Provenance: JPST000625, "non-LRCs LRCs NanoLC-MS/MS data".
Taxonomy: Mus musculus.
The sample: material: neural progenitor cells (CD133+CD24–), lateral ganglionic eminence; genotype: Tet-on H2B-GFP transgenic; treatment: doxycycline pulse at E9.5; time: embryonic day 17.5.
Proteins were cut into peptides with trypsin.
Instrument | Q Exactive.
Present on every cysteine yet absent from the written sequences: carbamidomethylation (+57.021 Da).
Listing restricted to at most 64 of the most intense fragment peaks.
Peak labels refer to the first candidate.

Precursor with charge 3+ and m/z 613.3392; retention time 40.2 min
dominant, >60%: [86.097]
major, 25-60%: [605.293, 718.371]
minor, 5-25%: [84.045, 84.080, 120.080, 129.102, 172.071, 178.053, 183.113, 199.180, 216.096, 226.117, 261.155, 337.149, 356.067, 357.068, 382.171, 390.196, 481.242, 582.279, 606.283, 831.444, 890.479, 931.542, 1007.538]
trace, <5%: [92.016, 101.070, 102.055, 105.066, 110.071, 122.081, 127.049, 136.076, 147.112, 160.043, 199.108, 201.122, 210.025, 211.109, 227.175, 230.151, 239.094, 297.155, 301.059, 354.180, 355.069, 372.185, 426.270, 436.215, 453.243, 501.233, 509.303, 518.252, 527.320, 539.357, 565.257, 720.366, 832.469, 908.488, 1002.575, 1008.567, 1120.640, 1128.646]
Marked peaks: {"86.10": "immonium L/I", "605.29": "y6", "718.37": "y7", "129.10": "y1-H2O", "84.08": "immonium K-NH3", "481.24": "b5", "831.44": "y8", "261.16": "y3", "84.05": "a1", "390.20": "y4", "183.11": "a2", "1007.54": "b10", "216.10": "int. SQ", "199.18": "int. II-CO", "382.17": "b4", "582.28": "b6", "890.48": "b9-H2O", "172.07": "int. GN", "426.27": "int. VTKP", "518.25": "y5", "1128.65": "y11", "230.15": "int. TK", "372.19": "y4-H2O", "501.23": "y5-NH3", "147.11": "y1", "102.06": "immonium E", "565.26": "b6-NH3", "227.18": "int. II", "908.49": "b9", "101.07": "immonium Q", "211.11": "b2", "201.12": "int. VT", "453.24": "a5", "199.11": "int. PT", "1120.64": "b11"}
Candidate: [Gln->pyro-Glu]-QVGNVTKPTVIISQEGGK 0.99
PTMs: cyclisation to pyroglutamate on the N-terminus
Formula: C80H136N22O27
Calculated monoisotopic mass: 1836.9945 Da
Error: +0.7 ppm
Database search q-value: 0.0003
Taxon: Mus musculus
Measured neutral mass: 1836.996 Da
Order taken from the database: Q1-V2, G3-N4, P8-T9